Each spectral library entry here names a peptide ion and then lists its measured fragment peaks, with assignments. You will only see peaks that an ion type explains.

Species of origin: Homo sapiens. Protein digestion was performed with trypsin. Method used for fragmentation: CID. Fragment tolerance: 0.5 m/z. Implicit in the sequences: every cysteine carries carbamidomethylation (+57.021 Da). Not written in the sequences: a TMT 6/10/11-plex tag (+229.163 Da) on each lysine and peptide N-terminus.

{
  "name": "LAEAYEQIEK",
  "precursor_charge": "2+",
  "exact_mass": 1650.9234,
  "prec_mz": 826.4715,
  "ms2": [[343.32, 13, "b1"], [376.28, 27, "y1"], [414.30, 17, "b2"], [505.25, 16, "y2"], [543.30, 36, "b3"], [614.25, 25, "b4"], [615.15, 7, "b4 13C"], [618.36, 14, "y3"], [729.41, 12, "y4-17"], [777.47, 24, "b5"], [817.50, 100, "p-18^2"], [875.45, 15, "y5"], [906.42, 16, "b6"], [1034.53, 20, "b7"], [1035.56, 7, "b7 13C"], [1038.44, 29, "y6"], [1039.38, 12, "y6 13C"], [1109.67, 24, "y7"], [1110.77, 8, "y7 13C"], [1147.65, 14, "b8"], [1238.55, 7, "y8"], [1276.61, 15, "b9"], [1277.72, 11, "b9 13C"]]
}
How sure: 0.99

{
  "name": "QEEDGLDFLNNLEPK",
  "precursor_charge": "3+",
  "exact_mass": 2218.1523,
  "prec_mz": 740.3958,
  "ms2": [[376.31, 8, "y1"], [473.25, 80, "y2"], [474.22, 24, "y2 13C"], [582.35, 8, "b8^2"], [602.35, 23, "y3"], [731.40, 9, "b4"], [753.10, 10, "b11^2"], [809.80, 100, "b12^2"], [874.33, 67, "b13^2"], [901.53, 5, "b6"], [1016.53, 7, "b7"], [1017.41, 4, "b7 13C"], [1276.52, 4, "b9"]]
}
How sure: 0.99

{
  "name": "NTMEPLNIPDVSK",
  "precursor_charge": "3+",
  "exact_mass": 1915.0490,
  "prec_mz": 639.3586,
  "ms2": [[376.28, 9, "y1"], [387.87, 37, "y5^2"], [444.40, 3, "y6^2"], [463.33, 14, "y2"], [464.33, 4, "y2 13C"], [506.31, 2, "b7-18^2"], [515.44, 11, "b7^2"], [557.92, 3, "y8^2"], [562.36, 3, "y3"], [571.93, 100, "b8^2"], [677.40, 2, "y4"], [705.44, 9, "b4"], [727.42, 9, "b11^2 or y11-18^2"], [774.43, 57, "y5"], [775.51, 12, "y5 13C"], [1029.52, 7, "b7"], [1030.65, 3, "b7 13C"], [1142.65, 15, "b8"], [1143.75, 7, "b8 13C"]]
}
How sure: 0.99

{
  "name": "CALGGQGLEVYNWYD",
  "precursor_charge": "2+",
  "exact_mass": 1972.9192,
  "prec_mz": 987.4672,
  "ms2": [[461.20, 14, "b2"], [483.20, 13, "y3"], [574.31, 35, "b3"], [575.38, 8, "b3 13C"], [597.15, 22, "y4"], [631.30, 12, "b4"], [760.21, 48, "y5"], [761.13, 12, "y5 13C"], [816.57, 42, "b6"], [859.31, 25, "y6"], [860.24, 8, "y6 13C"], [873.35, 24, "b7"], [874.36, 7, "b7 13C"], [969.63, 10, "b8-17"], [1115.79, 65, "b9"], [1158.52, 14, "y9"], [1159.65, 11, "y9 13C"], [1214.67, 100, "b10"], [1215.75, 34, "b10 13C"], [1377.75, 54, "b11"], [1378.79, 36, "b11 13C"], [1400.74, 22, "y12"], [1401.56, 16, "y12 13C"], [1491.87, 30, "b12"], [1492.87, 14, "b12 13C"], [1677.88, 7, "b13"], [1679.01, 6, "b13 13C"]]
}
How sure: 0.99